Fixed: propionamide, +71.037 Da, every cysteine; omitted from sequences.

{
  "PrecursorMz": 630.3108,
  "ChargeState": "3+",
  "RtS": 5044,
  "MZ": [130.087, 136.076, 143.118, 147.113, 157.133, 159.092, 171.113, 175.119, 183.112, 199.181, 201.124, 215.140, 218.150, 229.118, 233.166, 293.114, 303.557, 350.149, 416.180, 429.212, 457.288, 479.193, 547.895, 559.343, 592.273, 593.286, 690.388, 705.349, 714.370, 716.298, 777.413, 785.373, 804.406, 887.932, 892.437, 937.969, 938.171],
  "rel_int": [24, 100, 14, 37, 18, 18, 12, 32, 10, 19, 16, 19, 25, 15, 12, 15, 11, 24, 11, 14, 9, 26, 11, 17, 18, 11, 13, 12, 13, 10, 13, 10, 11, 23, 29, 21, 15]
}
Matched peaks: 147.113 [y1], 218.150 [y2], 559.343 [y5], 690.388 [y6], 777.413 [y7], 892.437 [y8], 350.149 [b2], 479.193 [b3], 592.273 [b4], 705.349 [b5], 130.087 [y1-NH3], 201.124 [y2-NH3], 229.118 [int DL], 293.114 [int YE], 429.212 [int WEL], 136.076 [immonium Y], 159.092 [immonium W]
Top hit: YWELIYEDSMDLIAK (strong)
Modifications: none | Molecular formula: C88H129N17O27S | Error: +7.5 ppm | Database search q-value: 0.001 | Observed mass: 1887.911 Da

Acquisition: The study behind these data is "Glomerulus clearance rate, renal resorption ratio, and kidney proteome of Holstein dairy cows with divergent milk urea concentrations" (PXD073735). The specimen is from Bos taurus. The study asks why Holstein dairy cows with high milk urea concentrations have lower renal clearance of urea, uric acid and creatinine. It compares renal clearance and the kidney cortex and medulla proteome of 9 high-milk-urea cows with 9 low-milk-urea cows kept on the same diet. Recorded for this sample: strain: German Holstein; material: kidney cortex and medulla; medium: total mixed ration, 15% crude protein. Cleavage enzyme: trypsin. Spectra were acquired on Q Exactive HF.